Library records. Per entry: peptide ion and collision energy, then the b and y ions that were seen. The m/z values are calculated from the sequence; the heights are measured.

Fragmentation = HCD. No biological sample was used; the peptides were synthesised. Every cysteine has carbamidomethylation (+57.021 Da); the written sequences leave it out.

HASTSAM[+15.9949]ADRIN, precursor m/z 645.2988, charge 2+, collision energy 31
209.103 100 b2 | 1081.494 53 y10 | 1152.531 20 y11 | 296.135 13 b3 | 579.272 11 b11²⁺ |
994.462 11 y9 | 522.730 7 b10²⁺ | 893.415 6 y8 | 402.246 5 y3 | 555.252 4 b6 |
806.383 4 y7 | 133.061 3 y1 | 397.183 3 b4 | 735.345 3 y6

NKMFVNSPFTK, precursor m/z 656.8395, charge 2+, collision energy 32
939.493 100 y8 | 1070.534 89 y9 | 492.282 82 y4 | 243.145 65 b2 | 374.186 62 b3 |
792.425 43 y7 | 693.357 42 y6 | 248.160 31 y2 | 579.314 28 y5 | 599.818 18 y10²⁺ |
147.113 15 y1 | 521.254 14 b4 | 620.323 7 b5 | 395.229 6 y3 | 821.397 5 b7 |
734.365 2 b6 | 1065.519 2 b9 | 347.182 1 y6²⁺ | 1166.566 1 b10

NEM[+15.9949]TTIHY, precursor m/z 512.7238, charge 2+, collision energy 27
781.355 100 y6 | 634.320 78 y5 | 319.140 64 y2 | 244.093 42 b2 | 533.272 32 y4 |
432.224 23 y3 | 182.081 22 y1 | 391.128 18 b3 | 455.702 17 y7²⁺ | 910.398 10 y7 |
391.181 9 y6²⁺ | 422.187 5 b7²⁺ | 492.176 4 b4

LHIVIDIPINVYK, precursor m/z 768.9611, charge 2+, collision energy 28
251.150 100 b2 | 364.234 76 b3 | 1173.688 52 y10 | 1286.772 50 y11 | 1074.619 35 y9 |
733.424 31 y6 | 463.303 30 b4 | 961.535 27 y8 | 712.419 23 y12²⁺ | 804.498 14 b7 |
846.508 14 y7 | 576.387 13 b5 | 691.414 12 b6 | 310.176 8 y2 | 523.287 5 y4 |
1227.746 4 b11 | 147.113 3 y1 | 409.245 2 y3 | 564.842 2 b10²⁺ | 614.377 2 b11²⁺ |
1014.635 2 b9 | 1128.678 2 b10 | 1390.809 1 b12

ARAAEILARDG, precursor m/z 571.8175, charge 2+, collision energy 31
534.301 100 b10²⁺ | 915.489 97 y9 | 476.788 48 b9²⁺ | 725.430 46 b7 | 644.373 43 y6 |
499.262 38 b5 | 228.146 34 b2 | 612.346 32 b6 | 796.468 26 b8 | 531.289 21 y5 |
773.415 20 y7 | 191.066 14 y2 | 363.219 14 b7²⁺ | 418.204 13 y4

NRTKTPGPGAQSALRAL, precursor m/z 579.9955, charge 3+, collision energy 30
569.322 100 y12²⁺ | 630.393 95 y6 | 492.285 89 y10²⁺ | 755.416 57 b7 | 758.452 54 y7 |
601.342 51 b5 | 490.767 50 b10²⁺ | 554.797 41 b11²⁺ | 886.510 39 y9 | 132.102 28 y1 |
543.361 26 y5 | 829.489 26 y8 | 378.212 22 b7²⁺ | 500.294 20 b4 | 349.701 18 b6²⁺ |
983.563 18 y10 | 426.738 17 b8²⁺ | 1040.585 17 y11 | 472.324 14 y4 | 359.240 11 y3 |
619.846 11 y13²⁺ | 455.249 8 b9²⁺ | 203.139 5 y2

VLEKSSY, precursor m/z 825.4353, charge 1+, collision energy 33
213.160 100 b2 | 484.240 88 y4 | 557.329 82 b5 | 613.283 47 y5 | 342.202 35 b3 |
470.297 33 b4 | 644.361 24 b6 | 726.367 14 y6 | 182.081 8 y1 | 269.113 8 y2 |
356.145 6 y3

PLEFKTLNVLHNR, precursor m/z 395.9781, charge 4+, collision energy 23
426.221 100 y3 | 495.284 90 y12³⁺ | 483.778 64 y8²⁺ | 433.254 43 y7²⁺ | 414.575 41 y10³⁺ |
621.359 41 y10²⁺ | 340.187 40 b3 | 539.305 32 y4 | 376.712 30 y6²⁺ | 457.589 25 y11³⁺ |
211.144 22 b2 | 521.800 22 b9²⁺ | 289.162 21 y2 | 487.255 16 b4 | 213.614 15 y3²⁺ |
472.266 13 b8²⁺ | 322.854 12 y8³⁺ | 752.416 12 y6 | 415.245 11 b7²⁺ | 615.350 11 b5 |
547.825 10 y9²⁺ | 270.156 9 y4²⁺ | 358.703 7 b6²⁺ | 638.373 7 y5 | 308.179 6 b5²⁺ |
319.690 6 y5²⁺ | 685.881 6 y11²⁺ | 431.584 5 b11³⁺ | 175.119 4 y1 | 365.552 4 y9³⁺ |
943.525 4 b8 | 578.342 2 b10²⁺

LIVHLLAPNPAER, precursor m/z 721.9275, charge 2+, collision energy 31
867.468 100 y8 | 683.347 63 y6 | 754.384 61 y7 | 980.552 56 y9 | 559.309 42 y10²⁺ |
463.303 40 b4 | 576.387 36 b5 | 1117.611 22 y10 | 227.175 21 b2 | 689.471 15 b6 |
760.508 13 b7 | 608.844 12 y11²⁺ | 175.119 10 y1 | 1216.680 6 y11 | 472.251 5 y4 |
326.244 3 b3 | 586.294 2 y5 | 665.385 1 y12²⁺ | 971.604 1 b9

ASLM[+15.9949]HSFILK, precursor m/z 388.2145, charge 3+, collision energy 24
546.299 100 y9²⁺ | 502.784 49 y8²⁺ | 446.241 28 y7²⁺ | 744.440 20 y6 | 147.113 14 y1 |
159.076 13 b2 | 260.197 9 y2 | 607.381 9 y5 | 372.724 7 y6²⁺ | 891.476 6 y7 |
520.349 4 y4 | 373.281 3 y3 | 790.355 2 b7 | 903.439 2 b8